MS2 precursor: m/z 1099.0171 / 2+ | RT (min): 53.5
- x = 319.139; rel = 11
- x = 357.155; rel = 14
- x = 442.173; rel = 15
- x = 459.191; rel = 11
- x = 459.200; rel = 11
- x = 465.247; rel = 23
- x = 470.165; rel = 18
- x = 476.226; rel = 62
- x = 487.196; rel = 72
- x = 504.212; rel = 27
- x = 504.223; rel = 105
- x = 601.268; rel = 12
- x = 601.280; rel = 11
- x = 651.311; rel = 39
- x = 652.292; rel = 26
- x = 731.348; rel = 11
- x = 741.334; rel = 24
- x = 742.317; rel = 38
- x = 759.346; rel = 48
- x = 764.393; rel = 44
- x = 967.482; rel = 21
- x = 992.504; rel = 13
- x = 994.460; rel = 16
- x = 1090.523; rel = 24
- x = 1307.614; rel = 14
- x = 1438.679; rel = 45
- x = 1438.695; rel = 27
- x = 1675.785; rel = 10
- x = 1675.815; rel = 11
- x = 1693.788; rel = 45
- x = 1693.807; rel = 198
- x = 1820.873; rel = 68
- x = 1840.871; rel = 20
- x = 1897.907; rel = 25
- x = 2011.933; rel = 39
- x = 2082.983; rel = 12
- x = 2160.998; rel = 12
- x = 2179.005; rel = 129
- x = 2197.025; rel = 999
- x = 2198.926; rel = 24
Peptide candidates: {"NANGFPGTPFSDEVIGEFNGK": "confident"}
Chemical formula: C98H141N25O33
Monoisotopic mass: 2196.0124 Da
Matched intensity: 80%
Backbone bonds with an ion: 11 of 20
Source protein: Bacteriocin (D1632_08650, A0A3M7LAB0)
Protein positions: 23-43
Organism: Chryseobacterium nematophagum
Observed mass: 2196.020 Da
Cleavage: one end was not made by the enzyme
Marked peaks: 465.247 [y4]; 651.311 [y6]; 764.393 [y7]; 992.504 [y9]; 1438.679 [y13]; 1693.807 [y16]; 1840.871 [y17]; 1897.907 [y18]; 2011.933 [y19]; 2082.983 [y20]; 357.155 [b4]; 504.223 [b5]; 601.268 [b6]; 759.346 [b8]; 1090.523 [y10-17]; 1675.785 [y16-18]; 487.196 [b5-17]; 741.334 [b8-18]; 742.317 [b8-17]; 476.226 [a5]; 731.348 [a8]; 2197.025 [p]; 319.139 [internal NGF]

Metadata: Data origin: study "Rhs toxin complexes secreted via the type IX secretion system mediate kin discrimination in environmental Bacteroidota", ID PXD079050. Taxon: Chryseobacterium nematophagum. Digestion of the proteins employed trypsin. Data acquired on timsTOF HT.